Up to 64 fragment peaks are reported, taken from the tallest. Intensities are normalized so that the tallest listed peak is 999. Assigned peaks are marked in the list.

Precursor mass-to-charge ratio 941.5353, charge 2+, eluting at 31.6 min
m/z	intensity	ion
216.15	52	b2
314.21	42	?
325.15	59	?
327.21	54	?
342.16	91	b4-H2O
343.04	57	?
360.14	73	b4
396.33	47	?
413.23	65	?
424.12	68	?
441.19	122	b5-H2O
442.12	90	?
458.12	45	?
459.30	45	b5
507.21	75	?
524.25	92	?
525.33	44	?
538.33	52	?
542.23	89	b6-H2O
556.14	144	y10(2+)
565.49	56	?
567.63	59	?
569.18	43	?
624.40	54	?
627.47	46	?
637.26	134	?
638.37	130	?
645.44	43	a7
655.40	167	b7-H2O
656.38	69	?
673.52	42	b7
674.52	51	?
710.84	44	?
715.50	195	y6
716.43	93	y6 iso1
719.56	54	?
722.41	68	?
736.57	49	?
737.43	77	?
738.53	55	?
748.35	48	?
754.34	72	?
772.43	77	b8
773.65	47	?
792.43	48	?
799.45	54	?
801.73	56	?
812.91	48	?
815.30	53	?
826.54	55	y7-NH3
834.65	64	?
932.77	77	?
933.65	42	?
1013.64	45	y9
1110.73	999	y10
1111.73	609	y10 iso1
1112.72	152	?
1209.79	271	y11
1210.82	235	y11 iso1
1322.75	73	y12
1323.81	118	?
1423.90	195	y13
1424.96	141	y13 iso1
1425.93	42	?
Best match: TNGSVTIVPGIQPTKELK (fairly confident, 90%)
Monoisotopic mass: 1881.0571 Da | Precursor error: -0.6 ppm | Backbone bonds with an ion: 8 of 17 | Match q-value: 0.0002 | Protein match: Cellulosome anchoring protein cohesin region (Ccel_0728, B8I7V0) | Protein's organism: Ruminiclostridium cellulolyticum | Observed mass: 1881.056 Da

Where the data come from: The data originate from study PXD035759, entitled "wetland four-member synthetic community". Conditions of this sample: organism: Ruminiclostridium cellulolyticum + Desulfovibrio vulgaris + Methanospirillum hungatei + Methanosaeta concilii; strain: H10 + Hildenborough + JF-1 + GP6; material: cells (quad-culture cell pellet); medium: modified VM medium with 10 g/L cellulose. The protease here was trypsin. MS/MS on LTQ Orbitrap Elite, fragmentation by HCD. The fragment scans are low resolution (about ±0.5 m/z).